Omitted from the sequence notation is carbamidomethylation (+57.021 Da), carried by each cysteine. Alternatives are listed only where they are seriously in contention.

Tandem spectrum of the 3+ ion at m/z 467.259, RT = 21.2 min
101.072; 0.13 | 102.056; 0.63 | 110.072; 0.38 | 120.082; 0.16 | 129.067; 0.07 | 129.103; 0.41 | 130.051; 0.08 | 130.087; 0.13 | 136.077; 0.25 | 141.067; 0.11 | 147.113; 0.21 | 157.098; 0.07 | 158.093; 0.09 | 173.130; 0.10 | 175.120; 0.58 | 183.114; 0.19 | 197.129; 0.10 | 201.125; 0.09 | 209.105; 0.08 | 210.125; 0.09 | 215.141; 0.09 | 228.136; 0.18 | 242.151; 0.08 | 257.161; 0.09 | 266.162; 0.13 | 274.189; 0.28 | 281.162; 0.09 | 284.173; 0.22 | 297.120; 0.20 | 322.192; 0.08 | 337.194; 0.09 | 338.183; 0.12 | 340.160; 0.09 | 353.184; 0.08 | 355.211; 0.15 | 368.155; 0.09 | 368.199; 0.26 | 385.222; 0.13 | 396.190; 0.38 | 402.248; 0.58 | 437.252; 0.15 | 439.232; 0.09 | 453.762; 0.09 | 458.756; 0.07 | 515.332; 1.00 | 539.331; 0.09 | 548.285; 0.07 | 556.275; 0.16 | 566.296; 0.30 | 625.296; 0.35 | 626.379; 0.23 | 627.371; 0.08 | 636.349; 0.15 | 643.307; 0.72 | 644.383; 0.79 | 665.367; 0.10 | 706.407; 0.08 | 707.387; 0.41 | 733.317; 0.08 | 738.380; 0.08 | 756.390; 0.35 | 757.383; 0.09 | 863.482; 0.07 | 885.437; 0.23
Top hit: KPNSESLELQVR - 0.99
Formula: C59H102N18O21; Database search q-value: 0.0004; From protein: Extended synaptotagmin-1 (ESYT1, A0A9L0S221); Position in protein: 831-842; Organism: Equus caballus; Order taken from the database: K1-E5
Assigned peaks: {"101.07": "immonium Q", "102.06": "immonium E", "158.09": "y1-NH3", "173.13": "SL-CO internal", "175.12": "y1", "183.11": "SL-H2O internal", "201.13": "SL internal", "228.14": "QV internal", "242.15": "LQ internal", "257.16": "y2-NH3", "274.19": "y2", "322.19": "b3-H2O", "385.22": "y3-NH3", "402.25": "y3", "515.33": "y4", "556.28": "b5", "625.30": "b6-H2O", "643.31": "b6", "738.38": "b7-H2O", "756.39": "b7", "885.44": "b8"}

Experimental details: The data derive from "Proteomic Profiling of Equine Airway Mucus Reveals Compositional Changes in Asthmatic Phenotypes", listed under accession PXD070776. The sample under study is from Equus caballus. Conditions of this sample: material: airway mucus from bronchoalveolar lavage fluid; extract: Alcian Blue precipitated mucus pellet, FASP tryptic digest. Digest: trypsin. Instrument and fragmentation method: Q Exactive HF, HCD.